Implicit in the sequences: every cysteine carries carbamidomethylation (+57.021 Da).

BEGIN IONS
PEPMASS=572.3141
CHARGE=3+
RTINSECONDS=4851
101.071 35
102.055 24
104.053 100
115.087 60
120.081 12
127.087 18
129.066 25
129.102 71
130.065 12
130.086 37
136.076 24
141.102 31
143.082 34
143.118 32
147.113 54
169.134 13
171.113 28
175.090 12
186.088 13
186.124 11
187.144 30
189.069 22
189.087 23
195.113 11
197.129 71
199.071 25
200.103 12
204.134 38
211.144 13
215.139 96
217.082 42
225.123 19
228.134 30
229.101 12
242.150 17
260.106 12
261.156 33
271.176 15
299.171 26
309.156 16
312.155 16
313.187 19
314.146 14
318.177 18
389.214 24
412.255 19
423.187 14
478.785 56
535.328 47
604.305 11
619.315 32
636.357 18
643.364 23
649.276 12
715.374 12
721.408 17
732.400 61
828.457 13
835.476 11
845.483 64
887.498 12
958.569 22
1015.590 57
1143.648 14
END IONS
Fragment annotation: 147.113 y1, 261.156 y2, 619.315 y5, 732.400 y6, 845.483 y7, 958.569 y8, 1015.590 y9, 1143.648 y10, 636.357 y12 2+, 721.408 y14 2+, 143.082 b2, 129.102 y1-H2O, 130.086 y1-NH3, 715.374 y6-NH3, 828.457 y7-NH3, 115.087 a2, 228.134 GLG internal, 242.150 LGA internal, 260.106 AMG internal, 299.171 QGL internal, 314.146 GAQG internal, 412.255 QGLI internal, 101.071 immonium Q, 104.053 immonium M
Likeliest peptide: AAMGLGAQGLILSRDNK (prob. 99%)
Modifications: none | Elemental formula: C72H127N23O23S | Explained intensity: 47% | Protein match: 2-hydroxyacyl-CoA lyase 2 (Ilvbl, Q8BU33) | Residues: 578-594 | Species: Mus musculus | Observed mass: 1713.920 Da

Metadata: The material is from Mus musculus. The study measures protein turnover and expression of intestinal epithelial cell proteins in mice by in vivo stable isotope labelling over time. Five intestinal segments are compared, and germ-free mice are compared with conventionally raised mice. The sample: fraction: SAX fraction pH 11. The digesting enzyme was trypsin. Which fragmentation method? HCD.